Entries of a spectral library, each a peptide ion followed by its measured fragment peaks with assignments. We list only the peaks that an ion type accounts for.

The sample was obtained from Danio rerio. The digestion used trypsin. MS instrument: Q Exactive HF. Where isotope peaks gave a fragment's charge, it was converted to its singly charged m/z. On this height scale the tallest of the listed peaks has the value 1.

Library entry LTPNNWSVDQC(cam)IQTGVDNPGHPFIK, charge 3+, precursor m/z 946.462
215.1393; I=0.202 (b2)
326.1457; I=0.275 (PNN internal)
504.3196; I=1.000 (y4)
512.2267; I=0.152 (PNNW internal)
795.4593; I=0.521 (y7)
909.4985; I=0.318 (y8)
1024.5255; I=0.366 (y9)
1149.5525; I=0.125 (y20^2)
1180.6187; I=0.839 (y11)
1264.6188; I=0.106 (y12-NH3)
1281.6593; I=0.818 (y12)
1362.6538; I=0.097 (y24^2)
1392.6908; I=0.189 (y13-NH3)
1409.7072; I=0.339 (y13)
1925.9208; I=0.187 (y17)
2112.0112; I=0.208 (y19)
Confidence: 0.99

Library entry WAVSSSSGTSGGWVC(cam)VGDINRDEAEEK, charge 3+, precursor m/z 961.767
230.1298; I=0.200 (a2)
258.1239; I=0.606 (b2)
276.1557; I=0.079 (y2)
357.1922; I=0.104 (b3)
387.1883; I=0.027 (y3-H2O)
405.1977; I=0.023 (y3)
444.2206; I=0.029 (b4)
476.2338; I=0.049 (y4)
605.2774; I=0.068 (y5)
720.3019; I=0.027 (y6)
938.9207; I=0.038 (y16^2)
1061.4688; I=0.055 (y19^2)
1081.4639; I=0.027 (y20-NH3^2)
1089.9889; I=0.098 (y20^2)
1103.5267; I=0.130 (y9)
1275.5872; I=0.134 (y11)
1374.6472; I=0.032 (y12)
1534.6729; I=0.154 (y13)
1933.8760; I=0.134 (y17)
2020.9030; I=0.224 (y18)
2266.0122; I=0.372 (y21)
2353.0386; I=0.384 (y22)
2440.0679; I=0.424 (y23)
2510.0806; I=0.117 (y24-NH3)
2527.1018; I=1.000 (y24)
2697.1995; I=0.081 (y26)
Confidence: 0.99